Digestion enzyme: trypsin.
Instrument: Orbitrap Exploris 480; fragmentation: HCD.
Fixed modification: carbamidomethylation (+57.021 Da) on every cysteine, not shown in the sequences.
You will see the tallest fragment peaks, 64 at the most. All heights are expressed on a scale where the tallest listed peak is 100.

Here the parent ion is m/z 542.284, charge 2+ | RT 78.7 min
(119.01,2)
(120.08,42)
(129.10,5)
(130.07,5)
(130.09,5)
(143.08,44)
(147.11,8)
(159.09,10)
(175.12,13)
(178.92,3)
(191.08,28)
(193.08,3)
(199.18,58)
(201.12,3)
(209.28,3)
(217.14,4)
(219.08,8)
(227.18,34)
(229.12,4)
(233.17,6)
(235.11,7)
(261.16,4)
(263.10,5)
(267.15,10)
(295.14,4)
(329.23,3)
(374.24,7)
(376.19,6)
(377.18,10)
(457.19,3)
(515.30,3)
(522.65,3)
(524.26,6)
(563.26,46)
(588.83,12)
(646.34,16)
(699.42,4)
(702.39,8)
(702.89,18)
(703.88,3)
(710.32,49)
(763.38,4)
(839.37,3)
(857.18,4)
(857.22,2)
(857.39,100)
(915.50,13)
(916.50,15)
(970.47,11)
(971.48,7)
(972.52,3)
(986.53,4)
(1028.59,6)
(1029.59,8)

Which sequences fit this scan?
LLFFWSDR
Confidence in the match: confident, 99%

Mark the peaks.
120.08: immonium F | 159.09: immonium W | 175.12: y1 | 199.18: a2 | 227.18: b2 | 233.17: internal LF-CO | 261.16: internal LF | 267.15: internal FF-CO | 295.14: internal FF | 374.24: b3 | 563.26: y4 | 710.32: y5 | 857.39: y6

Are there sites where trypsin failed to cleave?
No missed cleavages.

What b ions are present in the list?
b2 and b3.

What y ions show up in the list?
y1, y4, y5 and y6.

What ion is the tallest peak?
Ion y6 is the peak at m/z 857.39: the last 6 residues (FFWSDR), charge 1+.